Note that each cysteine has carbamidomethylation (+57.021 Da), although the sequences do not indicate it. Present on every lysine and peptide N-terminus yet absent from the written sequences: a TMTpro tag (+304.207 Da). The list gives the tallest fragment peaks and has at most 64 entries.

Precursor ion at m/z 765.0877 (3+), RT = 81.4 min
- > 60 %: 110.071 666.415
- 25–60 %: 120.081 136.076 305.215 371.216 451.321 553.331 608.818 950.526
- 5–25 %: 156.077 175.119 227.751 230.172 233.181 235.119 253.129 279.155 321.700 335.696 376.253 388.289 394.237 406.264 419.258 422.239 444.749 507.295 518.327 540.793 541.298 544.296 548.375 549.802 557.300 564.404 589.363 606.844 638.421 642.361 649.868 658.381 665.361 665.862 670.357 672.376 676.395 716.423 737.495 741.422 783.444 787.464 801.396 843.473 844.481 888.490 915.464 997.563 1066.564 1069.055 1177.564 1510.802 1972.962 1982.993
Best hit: AMYLPDTLSPADQLK, carrying a sodium ion in place of a proton (+21.982 Da) at an undetermined site
Reliability: good
From protein: Mitochondrial proton/calcium exchanger protein (LETM1, O95202) | Residues: 420-434 | Measured neutral mass: 2292.241 Da
Peak assignments: [(136.076, "immonium Y"), (305.215, "tag ion"), (376.253, "b1"), (451.321, "y1"), (507.295, "b2"), (564.404, "y2"), (642.361, "a3"), (649.868, "y9^2"), (670.357, "b3"), (783.444, "b4"), (997.563, "y6"), (1510.802, "y11")]

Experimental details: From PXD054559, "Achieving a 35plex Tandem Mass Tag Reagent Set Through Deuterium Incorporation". The sample was obtained from Homo sapiens. Recorded for this sample: material: cells. Peptides were generated by digestion with trypsin. The method of fragmentation was HCD.